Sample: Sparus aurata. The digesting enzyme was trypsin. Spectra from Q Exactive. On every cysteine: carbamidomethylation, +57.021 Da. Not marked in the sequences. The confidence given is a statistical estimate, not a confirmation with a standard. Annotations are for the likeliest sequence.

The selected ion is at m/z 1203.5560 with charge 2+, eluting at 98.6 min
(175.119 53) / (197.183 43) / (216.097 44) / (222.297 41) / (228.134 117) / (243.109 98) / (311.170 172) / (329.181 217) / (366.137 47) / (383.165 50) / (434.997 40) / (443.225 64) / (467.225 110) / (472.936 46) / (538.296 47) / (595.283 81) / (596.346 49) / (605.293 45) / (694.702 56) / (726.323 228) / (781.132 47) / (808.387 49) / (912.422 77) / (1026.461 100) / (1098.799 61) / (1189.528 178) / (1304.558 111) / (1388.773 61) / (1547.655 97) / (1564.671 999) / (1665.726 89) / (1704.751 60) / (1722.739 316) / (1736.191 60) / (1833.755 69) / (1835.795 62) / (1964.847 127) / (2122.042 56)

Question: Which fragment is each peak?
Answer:
  175.119 y1 +R
  467.225 y3 +YE
  595.283 y4 +Q
  726.323 y5 +M
  912.422 y7 +SV
  1026.461 y8 +N
  1189.528 y9 +Y
  1304.558 y10 +D
  1564.671 y12 +PY
  1665.726 y13 +T
  1722.739 y14 +G
  1964.847 y16 +NQ
  228.134 b2 +IN
  329.181 b3 +T
  1547.655 y12-NH3
  311.170 b3-H2O
  538.296 b5-H2O
  216.097 NT internal
  243.109 NQ internal
  443.225 NTLN internal

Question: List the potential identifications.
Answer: INTLNQGTPYDYNSVMQYER [near certain]

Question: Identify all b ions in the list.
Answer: b2 and b3.

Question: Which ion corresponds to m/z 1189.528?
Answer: Assignment for m/z 1189.528: y9, i.e. the last 9 residues (YNSVMQYER), charge 1+.

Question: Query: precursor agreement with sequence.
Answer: Calculated m/z 1203.5552 implies an error of +0.7 ppm.

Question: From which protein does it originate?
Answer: Metalloendopeptidase (LOC115580127, A0A671UHR6), residues 208 to 227.